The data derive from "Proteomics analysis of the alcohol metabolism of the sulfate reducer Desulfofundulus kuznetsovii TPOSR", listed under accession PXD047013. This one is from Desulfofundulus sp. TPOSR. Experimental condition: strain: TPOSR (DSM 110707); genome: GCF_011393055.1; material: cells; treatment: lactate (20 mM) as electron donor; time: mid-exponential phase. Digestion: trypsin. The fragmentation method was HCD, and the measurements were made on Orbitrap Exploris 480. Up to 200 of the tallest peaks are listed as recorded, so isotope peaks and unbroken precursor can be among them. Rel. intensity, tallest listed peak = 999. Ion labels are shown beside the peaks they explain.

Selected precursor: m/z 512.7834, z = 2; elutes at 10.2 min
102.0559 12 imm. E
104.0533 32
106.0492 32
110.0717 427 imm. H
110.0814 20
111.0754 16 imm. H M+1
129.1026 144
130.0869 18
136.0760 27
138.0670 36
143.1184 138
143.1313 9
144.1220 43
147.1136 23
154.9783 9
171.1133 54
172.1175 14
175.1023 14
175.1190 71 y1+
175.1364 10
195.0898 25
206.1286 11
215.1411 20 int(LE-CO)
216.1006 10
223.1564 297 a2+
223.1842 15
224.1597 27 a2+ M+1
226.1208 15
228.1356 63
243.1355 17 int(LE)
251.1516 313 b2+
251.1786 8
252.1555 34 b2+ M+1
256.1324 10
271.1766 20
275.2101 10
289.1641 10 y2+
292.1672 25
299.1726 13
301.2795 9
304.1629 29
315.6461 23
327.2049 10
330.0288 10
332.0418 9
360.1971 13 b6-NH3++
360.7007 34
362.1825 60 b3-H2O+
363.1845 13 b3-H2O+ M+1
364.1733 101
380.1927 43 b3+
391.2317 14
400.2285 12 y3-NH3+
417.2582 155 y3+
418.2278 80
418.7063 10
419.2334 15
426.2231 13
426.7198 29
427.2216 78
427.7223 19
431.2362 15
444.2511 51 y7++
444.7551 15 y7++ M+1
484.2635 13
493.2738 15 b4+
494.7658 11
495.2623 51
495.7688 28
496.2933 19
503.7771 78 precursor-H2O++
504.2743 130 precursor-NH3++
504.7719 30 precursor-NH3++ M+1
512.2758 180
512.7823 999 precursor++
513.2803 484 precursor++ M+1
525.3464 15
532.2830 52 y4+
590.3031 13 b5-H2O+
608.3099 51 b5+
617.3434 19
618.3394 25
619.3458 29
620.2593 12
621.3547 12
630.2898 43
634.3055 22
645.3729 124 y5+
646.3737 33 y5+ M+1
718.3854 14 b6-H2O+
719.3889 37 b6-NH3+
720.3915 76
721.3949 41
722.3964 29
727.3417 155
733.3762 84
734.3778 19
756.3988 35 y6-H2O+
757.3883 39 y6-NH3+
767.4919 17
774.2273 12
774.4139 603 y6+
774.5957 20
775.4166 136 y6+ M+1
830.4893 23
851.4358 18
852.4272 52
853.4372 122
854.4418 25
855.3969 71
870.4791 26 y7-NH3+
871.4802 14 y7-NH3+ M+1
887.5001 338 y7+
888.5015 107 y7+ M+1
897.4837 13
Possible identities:
- HLELDKNR 99%
Modifications: none | Molecular formula: C43H73N15O14 | Theoretical neutral mass: 1023.5461 Da | Precursor error: +6.0 ppm | Intensity explained: 66% | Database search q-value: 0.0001 | Source protein: Cell division protein FtsA (SAMN02745219_00166, A0A1M6AJ47) | Location: 345-352 | Precursor neutral mass: 1023.552 Da